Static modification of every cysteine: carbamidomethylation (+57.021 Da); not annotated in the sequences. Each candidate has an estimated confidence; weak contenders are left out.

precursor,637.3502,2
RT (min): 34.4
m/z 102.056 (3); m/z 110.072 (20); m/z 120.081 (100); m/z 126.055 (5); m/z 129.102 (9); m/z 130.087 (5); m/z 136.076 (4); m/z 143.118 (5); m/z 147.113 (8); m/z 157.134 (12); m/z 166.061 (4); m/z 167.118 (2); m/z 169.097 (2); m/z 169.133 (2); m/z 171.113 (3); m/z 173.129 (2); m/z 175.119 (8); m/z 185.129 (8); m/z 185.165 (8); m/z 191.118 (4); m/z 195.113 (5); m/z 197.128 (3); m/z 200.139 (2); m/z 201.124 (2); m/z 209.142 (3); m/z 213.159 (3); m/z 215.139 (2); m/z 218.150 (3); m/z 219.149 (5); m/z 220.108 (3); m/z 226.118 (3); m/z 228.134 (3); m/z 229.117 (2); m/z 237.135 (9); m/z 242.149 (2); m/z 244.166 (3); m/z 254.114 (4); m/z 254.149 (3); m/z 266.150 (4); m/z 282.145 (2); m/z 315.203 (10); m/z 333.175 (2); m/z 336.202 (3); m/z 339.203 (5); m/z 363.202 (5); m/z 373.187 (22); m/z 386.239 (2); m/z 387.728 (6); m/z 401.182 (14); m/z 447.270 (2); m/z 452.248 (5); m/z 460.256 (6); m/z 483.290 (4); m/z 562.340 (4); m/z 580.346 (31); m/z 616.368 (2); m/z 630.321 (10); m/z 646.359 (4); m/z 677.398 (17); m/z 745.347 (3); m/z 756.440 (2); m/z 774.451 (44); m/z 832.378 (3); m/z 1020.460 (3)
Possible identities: {"[Gln->pyro-Glu]-QAAFVPPPPAPAK": "99%"}
Mods: cyclisation to pyroglutamate on the N-terminus
Monoisotopic mass: 1272.6867 Da
Precursor mass error: -0.6 ppm
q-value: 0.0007
Residues whose order the peaks leave open: Q1-A3
Assignments: {"147.113": "y1", "218.150": "y2", "315.203": "y3", "386.239": "y4", "483.290": "y5", "580.346": "y6", "677.398": "y7", "339.203": "y7^2", "774.451": "y8", "387.728": "y8^2", "254.114": "b3", "401.182": "b4", "129.102": "y1-18", "130.087": "y1-17", "200.139": "y2-18", "201.124": "y2-17", "226.118": "a3", "373.187": "a4", "167.118": "internal-PP-28", "169.097": "internal-PA", "169.133": "internal-VP-28", "195.113": "internal-PP", "197.128": "internal-VP", "266.150": "internal-PPA", "363.202": "internal-PPPA", "460.256": "internal-PPPPA", "120.081": "immonium F"}

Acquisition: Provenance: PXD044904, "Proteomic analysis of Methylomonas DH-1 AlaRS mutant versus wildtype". The sample was taken from Methylomonas sp. The study asks why a single-point mutation (L219M) in alanyl-tRNA synthetase raises lactate tolerance in the methanotroph Methylomonas sp. DH-1. Whole-cell proteomes of strains carrying wild-type AlaRS or AlaRS L219M were compared under normal growth and lactate stress. Digestion enzyme: trypsin. Setup: Q Exactive Plus, HCD.